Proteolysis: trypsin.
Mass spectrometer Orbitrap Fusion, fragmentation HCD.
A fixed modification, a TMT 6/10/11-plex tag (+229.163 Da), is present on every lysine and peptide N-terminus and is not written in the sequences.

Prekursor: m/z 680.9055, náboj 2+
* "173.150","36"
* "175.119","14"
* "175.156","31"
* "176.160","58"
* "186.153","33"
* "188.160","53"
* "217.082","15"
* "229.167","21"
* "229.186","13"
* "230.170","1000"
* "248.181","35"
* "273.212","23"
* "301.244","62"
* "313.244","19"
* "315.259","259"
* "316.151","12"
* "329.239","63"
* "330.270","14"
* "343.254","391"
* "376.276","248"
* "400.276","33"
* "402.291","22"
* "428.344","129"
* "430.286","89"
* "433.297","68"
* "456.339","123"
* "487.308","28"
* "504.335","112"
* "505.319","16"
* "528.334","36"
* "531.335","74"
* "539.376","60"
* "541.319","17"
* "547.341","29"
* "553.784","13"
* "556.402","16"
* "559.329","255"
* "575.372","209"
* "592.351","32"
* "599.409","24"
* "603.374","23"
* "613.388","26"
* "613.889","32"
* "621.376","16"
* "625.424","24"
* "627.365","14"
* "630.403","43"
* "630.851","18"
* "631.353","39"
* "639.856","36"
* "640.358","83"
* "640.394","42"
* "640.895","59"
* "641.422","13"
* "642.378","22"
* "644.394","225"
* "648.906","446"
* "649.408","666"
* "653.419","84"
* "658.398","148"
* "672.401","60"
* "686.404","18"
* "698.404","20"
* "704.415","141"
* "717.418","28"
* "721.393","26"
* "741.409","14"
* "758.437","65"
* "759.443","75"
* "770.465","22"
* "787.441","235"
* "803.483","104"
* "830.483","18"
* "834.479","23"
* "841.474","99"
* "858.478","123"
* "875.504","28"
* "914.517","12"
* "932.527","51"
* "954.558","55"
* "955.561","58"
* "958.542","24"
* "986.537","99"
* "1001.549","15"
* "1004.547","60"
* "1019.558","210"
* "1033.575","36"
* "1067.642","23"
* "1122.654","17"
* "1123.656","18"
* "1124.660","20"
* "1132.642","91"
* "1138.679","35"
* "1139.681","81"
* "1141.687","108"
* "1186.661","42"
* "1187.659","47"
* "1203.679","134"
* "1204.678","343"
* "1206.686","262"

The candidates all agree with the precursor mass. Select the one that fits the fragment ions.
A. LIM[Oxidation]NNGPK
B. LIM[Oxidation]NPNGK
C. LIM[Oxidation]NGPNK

B
Matches among the b and y ions: 7 for A, 9 for B and 7 for C.

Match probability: 99%
Interpreted peaks:
m/z 230.170: intact tag
m/z 315.259: a1
m/z 343.254: b1
m/z 376.276: y1
m/z 428.344: a2
m/z 433.297: y2
m/z 456.339: b2
m/z 539.376: b3-CH4SO
m/z 547.341: y3
m/z 603.374: b3
m/z 627.365: y4-NH3
m/z 644.394: y4
m/z 648.906: parent-CH4SO++
m/z 649.408: parent-CH4SO++ isotope
m/z 653.419: b4-CH4SO
m/z 717.418: b4
m/z 741.409: y5-NH3
m/z 758.437: y5
m/z 841.474: y6-CH4SO
m/z 954.558: y7-CH4SO
m/z 955.561: y7-CH4SO isotope